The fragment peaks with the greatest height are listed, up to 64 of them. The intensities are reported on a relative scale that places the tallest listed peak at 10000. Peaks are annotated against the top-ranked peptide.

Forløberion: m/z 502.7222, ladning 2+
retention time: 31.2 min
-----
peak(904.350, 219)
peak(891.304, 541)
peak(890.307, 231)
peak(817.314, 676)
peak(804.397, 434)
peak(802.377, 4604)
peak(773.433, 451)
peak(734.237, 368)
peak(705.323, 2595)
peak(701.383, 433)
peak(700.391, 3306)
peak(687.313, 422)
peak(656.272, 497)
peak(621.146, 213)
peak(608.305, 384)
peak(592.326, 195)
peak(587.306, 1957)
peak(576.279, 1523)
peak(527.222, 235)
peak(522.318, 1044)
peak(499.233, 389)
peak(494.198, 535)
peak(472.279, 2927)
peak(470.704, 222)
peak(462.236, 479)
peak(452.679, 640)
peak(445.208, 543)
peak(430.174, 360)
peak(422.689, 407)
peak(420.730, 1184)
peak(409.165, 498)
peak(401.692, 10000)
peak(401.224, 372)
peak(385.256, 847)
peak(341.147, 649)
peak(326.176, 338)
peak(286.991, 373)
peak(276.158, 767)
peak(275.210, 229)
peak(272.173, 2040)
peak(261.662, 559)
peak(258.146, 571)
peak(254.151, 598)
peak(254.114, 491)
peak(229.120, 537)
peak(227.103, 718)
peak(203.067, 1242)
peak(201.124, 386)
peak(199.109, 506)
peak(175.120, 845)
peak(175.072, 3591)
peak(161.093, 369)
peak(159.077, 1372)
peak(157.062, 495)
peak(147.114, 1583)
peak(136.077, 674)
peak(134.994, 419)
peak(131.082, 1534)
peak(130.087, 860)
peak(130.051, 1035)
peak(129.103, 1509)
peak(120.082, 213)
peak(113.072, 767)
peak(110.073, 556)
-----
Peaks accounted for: y1 +K = 147.11, y2 +E = 276.16, y3 +W = 462.24, y4 +N = 576.28, y5 +E = 705.32, y6 +P = 802.38, y6²⁺ = 401.69, y7²⁺ +S = 445.21, b2 +DS = 203.07, y1-H2O = 129.10, y1-NH3 = 130.09, y2-H2O = 258.15, y5-H2O = 687.31, a2 = 175.07, internal-PE-CO = 199.11, internal-PE = 227.10, internal-PEN = 341.15, internal-ENW = 430.17, internal-PENWE = 656.27
Top hit: DSPENWEK
Est. probability: 99%
PTMs: none
Elemental formula: C43H61N11O17
Cleavages seen: 7 of 7

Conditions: Organism of origin: Homo sapiens. Fragmentation method: HCD.